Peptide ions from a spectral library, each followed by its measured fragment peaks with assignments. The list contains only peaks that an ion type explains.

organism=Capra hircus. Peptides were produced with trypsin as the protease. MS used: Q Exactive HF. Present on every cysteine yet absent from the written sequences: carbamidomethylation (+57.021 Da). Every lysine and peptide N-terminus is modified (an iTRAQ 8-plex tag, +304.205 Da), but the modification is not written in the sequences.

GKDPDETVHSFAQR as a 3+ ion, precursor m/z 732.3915
110.071  86% immonium H
175.119  41% y1
286.152  9% y2-NH3
342.131  8% int. PDE
362.231  29% b1
373.189  21% y6^2+
374.221  16% y3
455.279  100% b3^2+
521.281  21% y4
561.324  26% b5^2+
608.314  39% y5
625.842  13% b6^2+
676.365  8% b7^2+
745.375  44% y6
844.441  17% y7
909.554  13% b3
945.495  12% y8
1074.532  33% y9
1121.654  9% b5
1269.598  13% y11-NH3
1286.616  70% y11
Probability correct: 99%

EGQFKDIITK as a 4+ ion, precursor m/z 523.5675
101.071  9% immonium Q
102.055  5% immonium E
276.685  6% y2^2+
305.208  30% whole tag
406.257  5% a1
434.251  54% b1
451.314  40% y1
473.260  3% b2-H2O
491.272  23% b2
552.362  63% y2
591.338  11% a3
599.853  12% b5^2+
601.322  4% b3-H2O
619.332  49% b3
647.432  3% y3-H2O
648.358  3% b6-H2O^2+
648.856  5% b6-NH3^2+
657.365  100% b6^2+
665.447  20% y3
695.398  18% int. FKD
713.900  7% b7^2+
738.406  3% a4
766.399  8% b4
778.527  2% y4
893.549  4% y5
Probability correct: 99%